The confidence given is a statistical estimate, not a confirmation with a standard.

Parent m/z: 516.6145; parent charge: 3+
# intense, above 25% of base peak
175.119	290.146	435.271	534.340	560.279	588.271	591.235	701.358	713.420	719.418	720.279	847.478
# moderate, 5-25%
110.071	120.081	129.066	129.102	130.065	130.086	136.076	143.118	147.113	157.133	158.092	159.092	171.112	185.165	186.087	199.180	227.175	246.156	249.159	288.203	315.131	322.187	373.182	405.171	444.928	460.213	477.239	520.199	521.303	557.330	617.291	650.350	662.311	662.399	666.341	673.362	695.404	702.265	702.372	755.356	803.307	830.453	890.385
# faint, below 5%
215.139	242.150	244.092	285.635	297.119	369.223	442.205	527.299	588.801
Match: RTDSQLQGQVLFR (99%)
PTMs: none | Formula: C66H110N22O21 | Calculated mass: 1546.8216 Da | Organism: Homo sapiens | Residues whose order the peaks leave open: R1-D3
Labelled peaks:
b5 588.271
y6 719.418
y1 175.119
b6 701.358
y3 435.271
a5 560.279
y7 847.478
y4 534.340
a6 673.362
imm F 120.081
y7-NH3 830.453
b4 460.213
b3 373.182
y2 322.187
y5 662.399
y1-NH3 158.092
b4-H2O 442.205
b5-H2O^2 285.635

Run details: Sample organism: Homo sapiens. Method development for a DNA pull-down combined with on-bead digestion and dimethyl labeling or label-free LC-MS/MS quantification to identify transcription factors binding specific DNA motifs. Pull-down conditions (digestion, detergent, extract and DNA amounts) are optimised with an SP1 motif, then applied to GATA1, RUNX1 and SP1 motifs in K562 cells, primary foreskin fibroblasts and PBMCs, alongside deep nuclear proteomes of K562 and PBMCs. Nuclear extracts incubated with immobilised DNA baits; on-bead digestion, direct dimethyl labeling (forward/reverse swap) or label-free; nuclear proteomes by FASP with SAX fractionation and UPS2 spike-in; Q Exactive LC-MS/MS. Recorded for this sample: method: label-free. Enzymatic digestion was performed using trypsin. Fragmentation: HCD.